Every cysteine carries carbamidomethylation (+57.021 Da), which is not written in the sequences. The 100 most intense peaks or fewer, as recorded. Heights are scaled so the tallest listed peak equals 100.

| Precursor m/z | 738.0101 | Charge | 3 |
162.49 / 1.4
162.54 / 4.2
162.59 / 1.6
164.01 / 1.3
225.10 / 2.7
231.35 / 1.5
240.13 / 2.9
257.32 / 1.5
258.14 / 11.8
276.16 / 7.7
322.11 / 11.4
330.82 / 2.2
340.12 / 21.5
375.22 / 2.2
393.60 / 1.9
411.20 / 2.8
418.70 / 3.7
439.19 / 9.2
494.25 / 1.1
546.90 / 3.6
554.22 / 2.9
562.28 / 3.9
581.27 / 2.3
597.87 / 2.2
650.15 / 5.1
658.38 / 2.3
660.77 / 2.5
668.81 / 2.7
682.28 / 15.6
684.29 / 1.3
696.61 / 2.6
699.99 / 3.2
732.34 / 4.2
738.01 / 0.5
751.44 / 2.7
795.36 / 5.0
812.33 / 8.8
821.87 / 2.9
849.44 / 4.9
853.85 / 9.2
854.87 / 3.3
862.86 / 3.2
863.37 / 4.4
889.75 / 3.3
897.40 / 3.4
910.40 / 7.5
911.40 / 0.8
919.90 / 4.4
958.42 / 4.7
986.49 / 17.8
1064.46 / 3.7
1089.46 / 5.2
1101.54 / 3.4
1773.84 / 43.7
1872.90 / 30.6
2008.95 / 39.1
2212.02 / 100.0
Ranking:
  DSHVDQLYMHHMETLVEK | 99%
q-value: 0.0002 | Observed mass: 2211.008 Da | Residues the ladder does not order: D1-H3, M12-E13, E17-K18
Ions assigned: y2 = 276.16; y3 = 375.22; y7 = 849.44; y8 = 986.49; y9^2+ = 562.28; y14 = 1773.84; y15 = 1872.90; b3 = 340.12; b4 = 439.19; b5 = 554.22; b6 = 682.28; b7 = 795.36; b8 = 958.42; b9 = 1089.46; b13^2+ = 812.33; b14^2+ = 862.86; y2-18 = 258.14; b3-18 = 322.11; b14-18^2+ = 853.85; b15-18^2+ = 910.40; a4 = 411.20; p-17^3+ = 732.34; p^3+ = 738.01; p = 2212.02; internal SH = 225.10

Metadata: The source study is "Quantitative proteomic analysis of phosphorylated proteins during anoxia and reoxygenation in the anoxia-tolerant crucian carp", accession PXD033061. Organism(s): Carassius carassius. The sample: material: brain; extract: phosphopeptides (TiO2 enrichment). Proteins were subjected to digestion with trypsin. The spectra were recorded on Q Exactive.